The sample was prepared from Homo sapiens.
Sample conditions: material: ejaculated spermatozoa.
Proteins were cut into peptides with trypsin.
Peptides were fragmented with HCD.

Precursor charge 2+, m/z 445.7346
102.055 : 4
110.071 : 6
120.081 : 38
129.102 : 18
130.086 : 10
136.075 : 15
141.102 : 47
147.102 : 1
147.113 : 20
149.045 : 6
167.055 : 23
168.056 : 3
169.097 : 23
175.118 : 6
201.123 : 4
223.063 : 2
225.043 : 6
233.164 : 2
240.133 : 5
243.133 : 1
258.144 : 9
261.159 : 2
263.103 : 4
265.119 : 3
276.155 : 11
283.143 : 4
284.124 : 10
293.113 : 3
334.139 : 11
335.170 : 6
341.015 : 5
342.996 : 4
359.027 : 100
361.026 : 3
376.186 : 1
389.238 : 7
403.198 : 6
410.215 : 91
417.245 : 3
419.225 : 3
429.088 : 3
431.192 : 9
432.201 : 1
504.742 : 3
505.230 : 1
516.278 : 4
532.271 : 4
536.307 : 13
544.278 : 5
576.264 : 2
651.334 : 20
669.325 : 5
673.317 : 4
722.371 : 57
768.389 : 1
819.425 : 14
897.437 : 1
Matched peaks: 102.055 E immonium, 120.081 F immonium, 129.102 y1-H2O, 130.086 y1-NH3, 141.102 a2, 147.113 y1, 169.097 b2, 233.164 int FL-CO, 240.133 b3, 243.133 int LE, 258.144 y2-H2O, 261.159 int FL, 263.103 int DF, 276.155 y2, 284.124 int PAD, 334.139 int ADF, 376.186 int DFL, 389.238 y3, 410.215 y7++, 431.192 int PADF, 505.230 int DFLE, 536.307 y4, 544.278 int PADFL, 651.334 y5, 673.317 int PADFLE, 722.371 y6, 819.425 y7
Potential peptides:
1. APADFLEK - 0.99
PTMs: none
Theoretical neutral mass: 889.4545 Da
Mass error: +0.1 ppm
Share of listed intensity explained: 65%
Backbone bonds with an ion: 7 of 7
Organism: Homo sapiens
Order taken from the database: none